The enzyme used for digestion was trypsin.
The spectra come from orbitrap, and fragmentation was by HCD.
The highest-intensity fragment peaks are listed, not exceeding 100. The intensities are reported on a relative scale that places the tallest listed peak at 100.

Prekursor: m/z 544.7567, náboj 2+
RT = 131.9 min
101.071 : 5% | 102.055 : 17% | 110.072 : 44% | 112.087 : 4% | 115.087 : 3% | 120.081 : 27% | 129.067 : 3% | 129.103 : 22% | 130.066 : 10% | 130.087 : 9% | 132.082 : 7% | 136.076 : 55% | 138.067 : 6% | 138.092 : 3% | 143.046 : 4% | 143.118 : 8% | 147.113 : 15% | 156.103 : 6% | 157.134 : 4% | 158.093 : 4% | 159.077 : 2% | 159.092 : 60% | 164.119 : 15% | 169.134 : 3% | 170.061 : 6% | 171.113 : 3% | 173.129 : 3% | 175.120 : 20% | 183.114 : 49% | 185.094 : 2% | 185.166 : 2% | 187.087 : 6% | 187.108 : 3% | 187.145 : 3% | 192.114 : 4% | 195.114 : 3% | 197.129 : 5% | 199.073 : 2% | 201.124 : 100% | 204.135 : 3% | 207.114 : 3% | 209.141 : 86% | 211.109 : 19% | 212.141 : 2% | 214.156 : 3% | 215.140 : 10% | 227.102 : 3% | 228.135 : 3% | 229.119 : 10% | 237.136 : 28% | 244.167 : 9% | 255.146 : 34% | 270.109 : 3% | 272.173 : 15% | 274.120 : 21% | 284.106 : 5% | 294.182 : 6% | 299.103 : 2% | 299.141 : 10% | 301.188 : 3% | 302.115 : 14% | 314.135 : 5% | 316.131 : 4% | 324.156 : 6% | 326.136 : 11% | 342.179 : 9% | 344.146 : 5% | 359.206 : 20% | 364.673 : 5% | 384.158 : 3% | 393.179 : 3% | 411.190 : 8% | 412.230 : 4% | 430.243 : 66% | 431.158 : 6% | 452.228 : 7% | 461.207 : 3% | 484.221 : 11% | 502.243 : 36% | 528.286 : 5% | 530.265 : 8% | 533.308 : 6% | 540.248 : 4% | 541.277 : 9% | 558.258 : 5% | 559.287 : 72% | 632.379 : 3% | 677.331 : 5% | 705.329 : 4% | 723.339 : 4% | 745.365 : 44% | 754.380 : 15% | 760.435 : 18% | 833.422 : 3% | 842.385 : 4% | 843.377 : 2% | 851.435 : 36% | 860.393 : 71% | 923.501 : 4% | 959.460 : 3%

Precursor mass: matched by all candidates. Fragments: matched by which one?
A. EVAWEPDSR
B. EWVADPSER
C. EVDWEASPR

Option C.

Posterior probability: 0.99
Matched peaks: a2 at 201.124 | y5 at 559.287 | y7 at 860.393 | y4 at 430.243 | W immonium at 159.092 | y6 at 745.365 | y2-NH3 at 255.146 | internal-DW-CO at 274.120 | y1 at 175.120 | y3 at 359.206 | b2-H2O at 211.109 | a1 at 102.055 | y2 at 272.173 | internal-DW at 302.115 | b3-H2O at 326.136 | b2 at 229.119 | y5-H2O at 541.277 | y3-NH3 at 342.179 | internal-DWE at 431.158 | y6-NH3++ at 364.673 | b3 at 344.146 | y4-H2O at 412.230 | y7-H2O at 842.385 | y1-NH3 at 158.093 | internal-WE at 316.131 | R-NH3 immonium at 112.087 | y4-NH3++ at 207.114 | y8 at 959.460 | internal-SP at 185.094 | internal-AS at 159.077